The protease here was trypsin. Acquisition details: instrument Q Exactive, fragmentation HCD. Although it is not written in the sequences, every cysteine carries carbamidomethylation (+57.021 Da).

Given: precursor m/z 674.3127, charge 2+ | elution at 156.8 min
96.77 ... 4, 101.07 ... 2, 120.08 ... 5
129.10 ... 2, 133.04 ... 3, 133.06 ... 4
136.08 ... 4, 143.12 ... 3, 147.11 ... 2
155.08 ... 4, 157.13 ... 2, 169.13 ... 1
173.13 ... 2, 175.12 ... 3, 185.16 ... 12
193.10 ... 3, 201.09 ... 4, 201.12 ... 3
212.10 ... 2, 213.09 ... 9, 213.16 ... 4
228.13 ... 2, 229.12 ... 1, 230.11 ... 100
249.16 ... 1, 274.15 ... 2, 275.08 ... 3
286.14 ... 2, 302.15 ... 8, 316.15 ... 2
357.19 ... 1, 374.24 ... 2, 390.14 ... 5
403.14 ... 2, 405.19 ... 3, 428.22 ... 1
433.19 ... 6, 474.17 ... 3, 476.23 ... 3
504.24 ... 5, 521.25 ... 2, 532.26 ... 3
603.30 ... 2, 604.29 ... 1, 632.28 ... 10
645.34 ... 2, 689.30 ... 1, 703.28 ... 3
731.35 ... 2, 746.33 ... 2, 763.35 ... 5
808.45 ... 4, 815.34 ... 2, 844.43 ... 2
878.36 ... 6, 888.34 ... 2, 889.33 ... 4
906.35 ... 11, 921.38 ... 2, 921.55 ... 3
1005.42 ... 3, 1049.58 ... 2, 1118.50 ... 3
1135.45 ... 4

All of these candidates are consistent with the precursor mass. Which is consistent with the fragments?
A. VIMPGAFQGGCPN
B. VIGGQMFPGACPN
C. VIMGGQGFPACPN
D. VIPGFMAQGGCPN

D, peptide VIPGFMAQGGCPN.

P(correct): 99%
Fragment annotation: y(1) +N = 133.06, y(2) +P = 230.11, y(3) +C = 390.14, y(7) = 703.28, y(11) = 1135.45, b(2) +VI = 213.16, b(6) = 645.34, b(8) +AQ = 844.43, b(11) +GGC = 1118.50, y(2)-H2O = 212.10, y(2)-NH3 = 213.09, a(2) = 185.16, PG internal = 155.08, GGC internal = 275.08, PGF internal = 302.15, QGGC internal = 403.14, PGFM internal = 433.19, PGFMAQ internal = 632.28, immonium Q = 101.07, immonium F = 120.08, immonium C(cam) = 133.04